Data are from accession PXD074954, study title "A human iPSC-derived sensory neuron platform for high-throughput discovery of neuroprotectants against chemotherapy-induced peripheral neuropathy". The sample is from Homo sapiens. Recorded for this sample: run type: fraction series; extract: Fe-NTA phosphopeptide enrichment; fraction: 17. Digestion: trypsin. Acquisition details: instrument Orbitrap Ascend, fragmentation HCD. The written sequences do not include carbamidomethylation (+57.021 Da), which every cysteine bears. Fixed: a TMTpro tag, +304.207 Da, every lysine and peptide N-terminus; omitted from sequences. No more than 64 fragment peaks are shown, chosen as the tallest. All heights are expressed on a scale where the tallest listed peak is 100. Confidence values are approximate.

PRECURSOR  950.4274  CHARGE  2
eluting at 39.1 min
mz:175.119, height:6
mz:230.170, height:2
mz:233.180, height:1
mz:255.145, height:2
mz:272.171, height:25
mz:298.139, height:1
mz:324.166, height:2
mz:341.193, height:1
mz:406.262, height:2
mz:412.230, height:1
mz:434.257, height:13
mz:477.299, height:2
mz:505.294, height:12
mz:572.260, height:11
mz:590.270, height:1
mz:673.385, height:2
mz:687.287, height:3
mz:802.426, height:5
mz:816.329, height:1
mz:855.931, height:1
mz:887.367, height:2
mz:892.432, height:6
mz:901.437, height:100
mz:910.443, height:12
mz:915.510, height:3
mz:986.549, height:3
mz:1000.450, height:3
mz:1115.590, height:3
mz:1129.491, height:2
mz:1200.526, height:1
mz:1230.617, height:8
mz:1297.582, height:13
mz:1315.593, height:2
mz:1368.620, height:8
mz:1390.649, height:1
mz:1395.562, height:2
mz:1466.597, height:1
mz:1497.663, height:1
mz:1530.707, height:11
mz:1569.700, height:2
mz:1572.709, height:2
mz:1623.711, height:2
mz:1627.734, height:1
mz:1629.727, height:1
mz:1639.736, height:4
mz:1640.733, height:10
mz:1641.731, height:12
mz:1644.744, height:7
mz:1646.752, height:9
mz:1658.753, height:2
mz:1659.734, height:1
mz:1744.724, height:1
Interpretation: EAPAELAEDCAS(+79.97)PR
How sure: secure
PTMs: phosphorylation on S12
Elemental formula: C69[13C]7H124N19[15N]2O31PS
Calculated mass: 1898.8406 Da
Mass error: -0.2 ppm
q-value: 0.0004
Taxon: Homo sapiens
Precursor neutral mass: 1898.840 Da
Fragment assignments:
901.437	parent-H3PO4++
272.171	y2
434.257	b1
1297.582	y12-H3PO4
505.294	b2
572.260	y5-H3PO4
1530.707	b12-H3PO4
1368.620	y13-H3PO4
1230.617	b9
175.119	y1
802.426	b5
1000.450	y9-H3PO4
915.510	b6
1115.590	b8
986.549	b7
687.287	y6-H3PO4
406.262	a1
255.145	y2-NH3
673.385	b4
477.299	a2
887.367	y8-H3PO4
1395.562	y12
1129.491	y10-H3PO4
298.139	int PAE
1390.649	b10
412.230	y4-H3PO4
1466.597	y13
1200.526	y11-H3PO4
816.329	y7-H3PO4
341.193	y3-H3PO4